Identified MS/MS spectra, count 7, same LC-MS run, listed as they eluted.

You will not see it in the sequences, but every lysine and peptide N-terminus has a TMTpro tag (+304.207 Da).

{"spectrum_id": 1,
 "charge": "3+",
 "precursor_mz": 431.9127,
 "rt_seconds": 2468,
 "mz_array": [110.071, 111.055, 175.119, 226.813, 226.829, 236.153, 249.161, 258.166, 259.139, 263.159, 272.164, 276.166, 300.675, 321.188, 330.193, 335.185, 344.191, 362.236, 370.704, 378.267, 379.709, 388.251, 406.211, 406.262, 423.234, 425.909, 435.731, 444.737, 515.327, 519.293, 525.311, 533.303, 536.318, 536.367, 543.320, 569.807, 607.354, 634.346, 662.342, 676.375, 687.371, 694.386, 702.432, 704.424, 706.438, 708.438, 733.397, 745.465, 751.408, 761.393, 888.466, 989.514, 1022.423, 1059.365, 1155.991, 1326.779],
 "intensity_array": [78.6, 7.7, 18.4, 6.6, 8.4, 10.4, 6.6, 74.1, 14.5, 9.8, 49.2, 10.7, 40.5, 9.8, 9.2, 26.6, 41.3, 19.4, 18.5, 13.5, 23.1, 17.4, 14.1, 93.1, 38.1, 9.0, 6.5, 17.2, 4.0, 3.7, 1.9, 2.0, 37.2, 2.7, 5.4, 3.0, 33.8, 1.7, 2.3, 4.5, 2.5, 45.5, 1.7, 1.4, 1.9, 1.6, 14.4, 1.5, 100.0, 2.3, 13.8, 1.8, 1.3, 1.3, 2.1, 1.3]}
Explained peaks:
y1	175.119
y2	276.166
y3	423.234
y4	536.318
y5	607.354
y6	694.386
y7	751.408
y8	888.466
y8++	444.737
b1	406.262
b2	543.320
b2++	272.164
b3++	300.675
b4	687.371
b4++	344.191
b5++	379.709
y2-NH3	259.139
y3-NH3	406.211
y4-NH3	519.293
y6-H2O	676.375
y7-H2O	733.397
y8-H2O++	435.731
b2-H2O	525.311
b2-H2O++	263.159
b4-H2O++	335.185
b5-H2O++	370.704
a1	378.267
a2	515.327
p-H2O+++	425.909
immonium H	110.071
Ranking:
* THGSALFTR: 99%

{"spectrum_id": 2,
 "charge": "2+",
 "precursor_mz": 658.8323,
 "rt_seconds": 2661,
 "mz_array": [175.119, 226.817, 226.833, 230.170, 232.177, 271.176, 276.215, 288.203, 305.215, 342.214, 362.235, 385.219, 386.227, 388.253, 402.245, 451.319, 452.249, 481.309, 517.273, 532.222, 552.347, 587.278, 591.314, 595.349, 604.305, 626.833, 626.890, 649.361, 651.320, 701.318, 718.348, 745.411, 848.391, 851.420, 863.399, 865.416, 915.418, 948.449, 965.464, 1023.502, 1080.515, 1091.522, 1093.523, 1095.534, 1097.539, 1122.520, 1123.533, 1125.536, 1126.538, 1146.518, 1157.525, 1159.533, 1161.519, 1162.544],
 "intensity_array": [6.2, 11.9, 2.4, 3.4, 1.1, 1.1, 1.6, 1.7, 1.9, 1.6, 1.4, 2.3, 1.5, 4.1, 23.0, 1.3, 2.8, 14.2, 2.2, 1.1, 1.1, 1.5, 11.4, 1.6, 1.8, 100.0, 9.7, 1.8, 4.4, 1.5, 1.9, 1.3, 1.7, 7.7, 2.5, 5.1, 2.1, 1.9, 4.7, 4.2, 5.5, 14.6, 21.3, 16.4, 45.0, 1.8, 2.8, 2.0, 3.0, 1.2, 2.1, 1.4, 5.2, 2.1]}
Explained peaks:
y1	175.119
y2	288.203
y3	402.245
y4	517.273
y5	604.305
y6	718.348
y7	865.416
b1	452.249
b5	915.418
y2-NH3	271.176
y3-NH3	385.219
y5-NH3	587.278
y6-NH3	701.318
y7-NH3	848.391
b3-CH4SO	649.361
b5-CH4SO	851.420
b6-CH4SO	965.464
p-CH4SO++	626.833
whole tag	305.215
Ranking:
* M(ox)FNSDNLR: 90%

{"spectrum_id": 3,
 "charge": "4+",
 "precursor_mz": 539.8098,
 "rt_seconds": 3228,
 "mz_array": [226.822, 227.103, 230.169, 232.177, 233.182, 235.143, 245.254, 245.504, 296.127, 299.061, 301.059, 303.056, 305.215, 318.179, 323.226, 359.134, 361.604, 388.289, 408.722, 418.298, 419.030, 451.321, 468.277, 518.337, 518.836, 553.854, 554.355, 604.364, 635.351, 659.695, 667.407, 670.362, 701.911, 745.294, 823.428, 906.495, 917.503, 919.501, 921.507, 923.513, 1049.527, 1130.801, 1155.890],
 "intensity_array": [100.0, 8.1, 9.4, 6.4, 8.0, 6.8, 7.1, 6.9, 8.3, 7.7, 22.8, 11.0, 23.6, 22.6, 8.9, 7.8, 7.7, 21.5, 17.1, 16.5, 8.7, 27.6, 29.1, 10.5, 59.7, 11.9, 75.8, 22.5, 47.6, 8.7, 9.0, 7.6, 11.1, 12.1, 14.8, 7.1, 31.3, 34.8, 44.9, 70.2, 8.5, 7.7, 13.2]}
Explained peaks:
y5	635.351
y5++	318.179
y7	823.428
y9	1049.527
b1	418.298
b3	604.364
b4++	518.836
b5++	554.355
b7++	667.407
b8-H2O++	701.911
whole tag	305.215
Ranking:
* LADKAPESTPTVYR: 90%

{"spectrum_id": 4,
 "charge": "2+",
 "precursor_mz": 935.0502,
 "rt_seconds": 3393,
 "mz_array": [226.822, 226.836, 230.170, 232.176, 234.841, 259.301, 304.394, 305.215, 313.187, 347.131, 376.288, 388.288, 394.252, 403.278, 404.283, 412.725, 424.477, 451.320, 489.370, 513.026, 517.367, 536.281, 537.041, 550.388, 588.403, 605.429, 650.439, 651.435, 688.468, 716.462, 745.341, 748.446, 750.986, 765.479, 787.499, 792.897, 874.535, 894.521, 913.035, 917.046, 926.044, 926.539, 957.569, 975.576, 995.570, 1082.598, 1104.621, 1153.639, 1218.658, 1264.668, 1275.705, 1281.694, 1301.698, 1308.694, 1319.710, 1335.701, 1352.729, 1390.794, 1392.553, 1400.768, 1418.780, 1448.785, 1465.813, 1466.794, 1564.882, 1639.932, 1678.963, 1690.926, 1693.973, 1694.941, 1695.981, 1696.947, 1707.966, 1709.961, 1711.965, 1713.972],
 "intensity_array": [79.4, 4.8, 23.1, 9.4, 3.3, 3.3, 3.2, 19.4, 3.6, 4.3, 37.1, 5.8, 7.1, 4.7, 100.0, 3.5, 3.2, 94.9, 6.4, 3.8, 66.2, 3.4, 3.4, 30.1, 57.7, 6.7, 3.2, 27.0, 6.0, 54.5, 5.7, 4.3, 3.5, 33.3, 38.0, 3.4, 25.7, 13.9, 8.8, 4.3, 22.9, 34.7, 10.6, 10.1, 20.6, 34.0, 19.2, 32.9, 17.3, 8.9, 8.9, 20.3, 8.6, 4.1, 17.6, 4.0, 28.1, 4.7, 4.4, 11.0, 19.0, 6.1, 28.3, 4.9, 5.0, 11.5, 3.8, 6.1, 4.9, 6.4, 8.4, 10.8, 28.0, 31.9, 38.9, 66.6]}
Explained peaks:
y1	451.320
y2	550.388
y3	651.435
y4	765.479
y5	894.521
y6	995.570
y7	1082.598
y8	1153.639
y9	1281.694
y10	1352.729
y11	1465.813
b1	404.283
b2	517.367
b3	588.403
b4	716.462
b5	787.499
b6	874.535
b7	975.576
b8	1104.621
b9	1218.658
b10	1319.710
b11	1418.780
y4-NH3	748.446
y9-NH3	1264.668
y10-NH3	1335.701
y11-NH3	1448.785
b7-H2O	957.569
b10-H2O	1301.698
b11-H2O	1400.768
a1	376.288
a2	489.370
a4	688.468
a11	1390.794
p-H2O++	926.044
p-NH3++	926.539
int(LAQ)	313.187
whole tag	305.215
Ranking:
* VLAQASTENTVK: 99%

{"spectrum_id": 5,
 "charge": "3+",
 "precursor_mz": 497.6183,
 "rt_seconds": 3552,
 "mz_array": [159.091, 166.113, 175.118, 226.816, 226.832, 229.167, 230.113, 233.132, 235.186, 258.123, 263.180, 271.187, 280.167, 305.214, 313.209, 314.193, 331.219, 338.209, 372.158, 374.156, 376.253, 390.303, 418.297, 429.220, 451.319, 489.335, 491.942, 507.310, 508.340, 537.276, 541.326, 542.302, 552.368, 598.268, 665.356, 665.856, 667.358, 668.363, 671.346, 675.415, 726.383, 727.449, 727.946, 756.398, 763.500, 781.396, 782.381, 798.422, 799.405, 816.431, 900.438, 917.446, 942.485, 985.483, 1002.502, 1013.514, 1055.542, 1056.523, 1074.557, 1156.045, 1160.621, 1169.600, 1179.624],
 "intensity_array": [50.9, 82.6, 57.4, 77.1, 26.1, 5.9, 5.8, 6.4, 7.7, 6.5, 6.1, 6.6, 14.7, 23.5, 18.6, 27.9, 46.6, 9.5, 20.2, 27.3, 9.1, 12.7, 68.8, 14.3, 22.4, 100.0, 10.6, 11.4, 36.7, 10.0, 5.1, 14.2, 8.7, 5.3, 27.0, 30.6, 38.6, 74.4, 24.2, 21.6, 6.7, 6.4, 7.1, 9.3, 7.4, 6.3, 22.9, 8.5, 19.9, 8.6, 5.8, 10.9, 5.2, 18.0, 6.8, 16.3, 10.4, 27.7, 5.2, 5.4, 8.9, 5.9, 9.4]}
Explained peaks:
y1	175.118
y2	331.219
y2++	166.113
y4++	280.167
y6	816.431
y7	1002.502
y8++	537.276
b1	418.297
b2	489.335
b3	675.415
b7	1160.621
y2-H2O	313.209
y2-NH3	314.193
y3-NH3	429.220
y4-NH3	542.302
y5-NH3	671.346
y6-H2O	798.422
y6-NH3	799.405
y7-NH3	985.483
y8-H2O	1055.542
y8-NH3	1056.523
a1	390.303
p-NH3+++	491.942
int(AW)	258.123
immonium W	159.091
whole tag	305.214
Ranking:
* IAWQEIDRR: 99%

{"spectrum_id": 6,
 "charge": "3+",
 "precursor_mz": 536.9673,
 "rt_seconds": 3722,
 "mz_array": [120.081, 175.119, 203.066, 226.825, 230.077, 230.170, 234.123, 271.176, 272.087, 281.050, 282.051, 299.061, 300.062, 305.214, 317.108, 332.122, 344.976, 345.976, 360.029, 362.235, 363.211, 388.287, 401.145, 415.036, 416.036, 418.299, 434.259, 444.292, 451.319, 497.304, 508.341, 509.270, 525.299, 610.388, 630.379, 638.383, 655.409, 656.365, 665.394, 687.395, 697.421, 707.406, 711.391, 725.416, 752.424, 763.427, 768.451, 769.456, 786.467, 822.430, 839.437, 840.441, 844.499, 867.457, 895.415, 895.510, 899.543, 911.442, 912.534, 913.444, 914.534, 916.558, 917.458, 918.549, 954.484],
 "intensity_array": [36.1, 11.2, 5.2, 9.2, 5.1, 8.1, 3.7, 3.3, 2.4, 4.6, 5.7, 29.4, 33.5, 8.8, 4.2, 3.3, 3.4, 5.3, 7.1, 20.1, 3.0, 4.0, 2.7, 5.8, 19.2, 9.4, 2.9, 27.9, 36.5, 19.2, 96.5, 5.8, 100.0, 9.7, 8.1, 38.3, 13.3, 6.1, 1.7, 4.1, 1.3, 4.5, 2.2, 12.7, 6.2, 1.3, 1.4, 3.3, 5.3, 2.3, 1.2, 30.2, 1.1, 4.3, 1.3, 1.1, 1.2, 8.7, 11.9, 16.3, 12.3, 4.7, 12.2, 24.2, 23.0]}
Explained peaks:
y1	451.319
y2	508.341
y3	655.409
y4	769.456
b1	362.235
b2	525.299
b3	638.383
b4	725.416
b5	840.441
b6	954.484
y4-NH3	752.424
y5-NH3	867.457
b4-H2O	707.406
b5-H2O	822.430
a2	497.304
a3	610.388
a4	697.421
int(SD)	203.066
int(DN)	230.077
int(SDN)	317.108
immonium F	120.081
whole tag	305.214
Ranking:
* GYISDNFGK: 99%

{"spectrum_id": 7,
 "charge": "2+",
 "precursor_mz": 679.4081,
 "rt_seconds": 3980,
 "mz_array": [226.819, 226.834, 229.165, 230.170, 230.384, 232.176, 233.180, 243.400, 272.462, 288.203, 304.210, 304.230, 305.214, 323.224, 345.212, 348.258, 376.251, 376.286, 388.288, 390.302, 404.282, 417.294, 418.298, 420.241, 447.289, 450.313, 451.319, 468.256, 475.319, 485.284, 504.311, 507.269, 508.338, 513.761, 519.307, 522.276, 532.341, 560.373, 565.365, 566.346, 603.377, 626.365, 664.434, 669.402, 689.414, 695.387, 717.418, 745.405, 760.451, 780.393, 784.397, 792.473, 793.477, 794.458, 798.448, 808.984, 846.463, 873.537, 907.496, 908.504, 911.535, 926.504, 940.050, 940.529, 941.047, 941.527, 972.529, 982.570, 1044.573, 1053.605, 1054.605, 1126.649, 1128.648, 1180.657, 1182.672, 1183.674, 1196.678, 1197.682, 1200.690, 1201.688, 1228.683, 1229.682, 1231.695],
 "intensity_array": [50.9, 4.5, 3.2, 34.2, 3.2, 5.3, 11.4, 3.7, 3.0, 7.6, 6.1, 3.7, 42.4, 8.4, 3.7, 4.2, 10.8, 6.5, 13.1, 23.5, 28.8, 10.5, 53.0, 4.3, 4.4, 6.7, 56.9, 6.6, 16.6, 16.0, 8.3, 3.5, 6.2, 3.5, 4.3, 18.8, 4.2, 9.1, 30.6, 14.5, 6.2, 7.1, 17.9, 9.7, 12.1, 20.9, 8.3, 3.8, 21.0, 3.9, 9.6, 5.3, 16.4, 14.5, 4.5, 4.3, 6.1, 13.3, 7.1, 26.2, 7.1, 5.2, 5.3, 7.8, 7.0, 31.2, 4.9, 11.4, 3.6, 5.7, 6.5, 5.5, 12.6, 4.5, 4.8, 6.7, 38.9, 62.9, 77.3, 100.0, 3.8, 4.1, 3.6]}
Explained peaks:
y5	485.284
y7	669.402
y8	798.448
y9	911.535
y10	982.570
b1	376.251
b2	447.289
b3	560.373
b4	689.414
b5	760.451
b6	873.537
y5-NH3	468.256
a1	348.258
whole tag	305.214
Ranking:
* AALEALPGVGR: 90%

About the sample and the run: The proteins had been digested by trypsin. Instrument: Orbitrap Fusion Lumos.